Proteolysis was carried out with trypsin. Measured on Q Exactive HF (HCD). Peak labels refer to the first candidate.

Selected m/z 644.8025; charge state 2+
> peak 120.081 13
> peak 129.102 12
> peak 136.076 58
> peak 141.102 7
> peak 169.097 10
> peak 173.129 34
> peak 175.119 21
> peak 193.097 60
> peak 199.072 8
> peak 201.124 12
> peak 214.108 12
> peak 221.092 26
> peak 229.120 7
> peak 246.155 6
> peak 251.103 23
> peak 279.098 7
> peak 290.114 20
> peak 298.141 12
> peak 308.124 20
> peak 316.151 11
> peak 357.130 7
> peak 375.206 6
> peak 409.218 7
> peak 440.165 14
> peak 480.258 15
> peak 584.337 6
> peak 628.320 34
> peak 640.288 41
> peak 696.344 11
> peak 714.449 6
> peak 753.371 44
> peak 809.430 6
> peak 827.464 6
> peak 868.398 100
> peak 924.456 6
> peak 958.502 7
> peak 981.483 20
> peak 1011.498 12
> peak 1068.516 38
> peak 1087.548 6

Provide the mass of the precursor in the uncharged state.
1287.590 Da, calculated as (m/z − 1.00728) × 2.

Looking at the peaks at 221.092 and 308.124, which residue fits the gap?
For a gap of 87.032, the match is serine (S), with residue mass 87.032.

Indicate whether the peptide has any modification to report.
Modified: yes (carbamidomethylation on C7).

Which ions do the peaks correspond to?
136.076 is imm(Y) | 173.129 is SI-CO internal | 175.119 is y1 | 193.097 is a2 | 201.124 is SI internal | 221.092 is b2 | 229.120 is ID internal | 246.155 is y2 | 251.103 is YS internal | 290.114 is b3-H2O | 298.141 is SID-H2O internal | 308.124 is b3 | 316.151 is SID internal | 409.218 is y3 | 480.258 is y4 | 640.288 is y5 | 753.371 is y6 | 868.398 is y7 | 981.483 is y8 | 1068.516 is y9

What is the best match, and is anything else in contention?
GYSIDLC[Carbamidomethyl]AYAR, probability 99%

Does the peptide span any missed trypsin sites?
None present.

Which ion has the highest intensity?
The signal at m/z 868.398 is annotated y7: the last 7 residues (DLCAYAR), charge 1+.

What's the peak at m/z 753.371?
mz=753.371; ion=y6; description=the last 6 residues (LCAYAR), charge 1+

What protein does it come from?
(R)-2-hydroxyisocaproyl-CoA dehydratase alpha subunit (hadB, Q5U924), residues 78 to 88 (other genes whose proteins hold it: 2).